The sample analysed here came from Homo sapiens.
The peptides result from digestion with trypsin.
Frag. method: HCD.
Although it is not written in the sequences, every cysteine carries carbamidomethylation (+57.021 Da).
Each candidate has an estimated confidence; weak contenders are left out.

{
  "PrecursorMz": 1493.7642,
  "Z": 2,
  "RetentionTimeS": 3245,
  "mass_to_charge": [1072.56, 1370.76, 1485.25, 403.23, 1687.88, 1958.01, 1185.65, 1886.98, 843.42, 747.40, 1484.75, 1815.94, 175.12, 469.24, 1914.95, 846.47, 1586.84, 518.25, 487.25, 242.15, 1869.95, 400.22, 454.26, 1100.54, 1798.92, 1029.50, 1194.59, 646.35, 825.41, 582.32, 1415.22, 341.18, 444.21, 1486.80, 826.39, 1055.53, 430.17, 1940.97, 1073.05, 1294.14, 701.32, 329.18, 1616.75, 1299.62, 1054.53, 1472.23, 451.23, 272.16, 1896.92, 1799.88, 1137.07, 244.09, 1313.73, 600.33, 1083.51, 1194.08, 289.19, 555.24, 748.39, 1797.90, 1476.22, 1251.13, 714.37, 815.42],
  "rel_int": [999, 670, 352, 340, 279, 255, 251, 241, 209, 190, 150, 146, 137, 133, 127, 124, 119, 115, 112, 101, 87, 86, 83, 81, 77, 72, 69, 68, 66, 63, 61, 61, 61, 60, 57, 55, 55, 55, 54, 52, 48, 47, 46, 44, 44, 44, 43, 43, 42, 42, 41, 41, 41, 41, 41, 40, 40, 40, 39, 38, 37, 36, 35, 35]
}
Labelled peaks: 1072.56 y9, 1370.76 y12, 1485.25 parent-NH3²⁺, 403.23 y3, 1687.88 y15, 1958.01 y18, 1185.65 y10, 1886.98 y17, 843.42 b8, 747.40 y6, 1484.75 parent-H2O²⁺, 1815.94 y16, 175.12 y1, 469.24 b5-H2O, 1914.95 b18, 846.47 y7, 1586.84 y14, 518.25 y4, 487.25 b5, 242.15 internal-LQ, 1869.95 y17-NH3, 400.22 b4, 1100.54 b10, 1798.92 y16-NH3, 1029.50 b9, 1194.59 y21²⁺ isotope, 646.35 y5, 825.41 b8-H2O, 582.32 b6-H2O, 444.21 internal-SINE, 826.39 b8-NH3, 1055.53 y9-NH3, 430.17 internal-NEW, 1940.97 y18-NH3, 1294.14 y23²⁺, 329.18 internal-LQS, 1616.75 b15, 272.16 b3, 1137.07 y20²⁺, 244.09 internal-NE, 1313.73 y11, 600.33 b6, 1083.51 b10-NH3, 1194.08 y21²⁺, 714.37 b7, 815.42 a8
Possible sequences:
1) SALQSINEWAAQTTDGKLPEVTKDVER (99%)
Mods: none
Theoretical neutral mass: 2985.5043 Da
Share of listed intensity explained: 88%
Bond coverage: 21 of 26
Source protein: Serpin H1 (SERPINH1, P50454)
Organism: Homo sapiens
Precursor neutral mass: 2985.514 Da
Order taken from the database: S1-L3, T14-D15, P19-E20, V25-E26